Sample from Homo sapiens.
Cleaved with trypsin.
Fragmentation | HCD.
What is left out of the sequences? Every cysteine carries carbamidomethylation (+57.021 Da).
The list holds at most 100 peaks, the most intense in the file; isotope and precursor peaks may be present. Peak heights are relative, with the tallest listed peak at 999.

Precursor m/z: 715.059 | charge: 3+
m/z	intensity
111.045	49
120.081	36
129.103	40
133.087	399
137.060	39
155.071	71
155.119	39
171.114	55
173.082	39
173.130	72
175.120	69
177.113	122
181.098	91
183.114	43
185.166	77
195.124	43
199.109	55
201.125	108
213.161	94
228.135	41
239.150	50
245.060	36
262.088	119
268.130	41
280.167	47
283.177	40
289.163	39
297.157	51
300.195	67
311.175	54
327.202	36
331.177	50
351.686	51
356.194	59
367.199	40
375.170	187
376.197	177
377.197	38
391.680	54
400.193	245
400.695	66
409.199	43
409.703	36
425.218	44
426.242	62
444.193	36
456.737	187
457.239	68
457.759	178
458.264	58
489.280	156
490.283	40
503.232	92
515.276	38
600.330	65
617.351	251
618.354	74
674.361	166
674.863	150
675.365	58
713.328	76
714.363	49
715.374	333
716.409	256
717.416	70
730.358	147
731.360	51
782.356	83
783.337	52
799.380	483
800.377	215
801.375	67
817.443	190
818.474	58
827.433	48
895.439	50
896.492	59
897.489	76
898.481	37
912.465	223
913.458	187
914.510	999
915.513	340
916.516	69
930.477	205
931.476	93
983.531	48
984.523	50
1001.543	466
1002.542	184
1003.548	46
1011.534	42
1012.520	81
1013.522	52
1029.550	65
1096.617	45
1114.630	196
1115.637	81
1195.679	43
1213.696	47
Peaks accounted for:
mz,ion
171.114,internal PT-CO
173.130,internal IS-CO
175.120,y1+
181.098,internal PT-H2O
183.114,internal IS-H2O
185.166,internal IV-CO
199.109,internal PT
201.125,internal IS
213.161,internal IV
228.135,internal NI
245.060,b2-NH3+
262.088,b2+
289.163,y2+
300.195,internal SIV
311.175,b3-CH4SO+
356.194,internal NIQ
375.170,b3+
376.197,y3+
377.197,y3+ 13C
457.759,y8++
458.264,y8++ 13C
489.280,y4+
490.283,y4+ 13C
503.232,b4+
713.328,b6-NH3+
730.358,b6+
731.360,b6+ 13C
799.380,b7-H2O+
800.377,b7-H2O+ 13C
801.375,b7-H2O+ 13C2
896.492,y8-H2O+
897.489,y8-NH3+
912.465,b8-H2O+
914.510,y8+
915.513,y8+ 13C
916.516,y8+ 13C2
930.477,b8+
931.476,b8+ 13C
983.531,y9-H2O+
984.523,y9-NH3+
1001.543,y9+
1002.542,y9+ 13C
1003.548,y9+ 13C2
1011.534,b9-H2O+
1012.520,b9-NH3+
1013.522,b9-NH3+ 13C
1029.550,b9+
1096.617,y10-H2O+
1114.630,y10+
1115.637,y10+ 13C
1195.679,y11-H2O+
1213.696,y11+
Putative peptide: M[Oxidation]NIQNISIVLSPTVQISNR (high)
Molecular formula: C91H159N27O30S
Bonds covered: 12 of 18
Protein's organism: Homo sapiens
Neutral mass: 2142.155 Da
Order not fixed by the main ion series: M1-N2, N5-I6, S7-I8, P12-Q15